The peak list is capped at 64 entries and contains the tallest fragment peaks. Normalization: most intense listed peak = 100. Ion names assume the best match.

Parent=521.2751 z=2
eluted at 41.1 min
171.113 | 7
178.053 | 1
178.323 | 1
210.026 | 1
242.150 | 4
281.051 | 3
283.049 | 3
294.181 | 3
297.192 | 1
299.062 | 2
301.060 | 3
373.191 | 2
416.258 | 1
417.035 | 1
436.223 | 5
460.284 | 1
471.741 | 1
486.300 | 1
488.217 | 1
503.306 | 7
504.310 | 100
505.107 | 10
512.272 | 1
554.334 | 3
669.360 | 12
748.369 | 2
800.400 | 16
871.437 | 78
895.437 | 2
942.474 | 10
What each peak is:
  294.18 y2 +FK
  554.33 y4 +FI
  669.36 y5 +D
  800.40 y6 +M
  871.44 y7 +A
  436.22 y7^2
  942.47 y8 +A
  471.74 y8^2
  171.11 b2 +VA
  242.15 b3 +A
  373.19 b4 +M
  488.22 b5 +D
  748.37 b7 +FI
  895.44 b8 +F
  512.27 p-18^2
Rank 1: VAAMDFIFK
ID confidence: 99%
Modified residues: none
Precursor error: -0.8 ppm
Share of listed intensity explained: 51%
Bond coverage: 7 of 8
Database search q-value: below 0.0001
Precursor neutral mass: 1040.536 Da
Order taken from the database: F6-I7

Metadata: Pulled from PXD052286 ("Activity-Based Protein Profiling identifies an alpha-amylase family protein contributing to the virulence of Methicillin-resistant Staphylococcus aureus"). Organism of origin: Staphylococcus aureus. Live cells labelled with biotinylated probes (2 µM) or DMSO, lysed in RIPA, streptavidin enrichment, on-bead trypsin digestion, C18 cleanup; nanoLC C18 60 min gradient, Orbitrap Exploris 480 DDA Top20; Proteome Discoverer 2.5. Sample conditions: strain: USA300 JE2; material: cells; medium: tryptic soy agar with 100 mM MgCl2; time: 24 h growth; extract: streptavidin enrichment of probe-labelled proteins. For digestion, trypsin was used. How were the ions fragmented? By CID.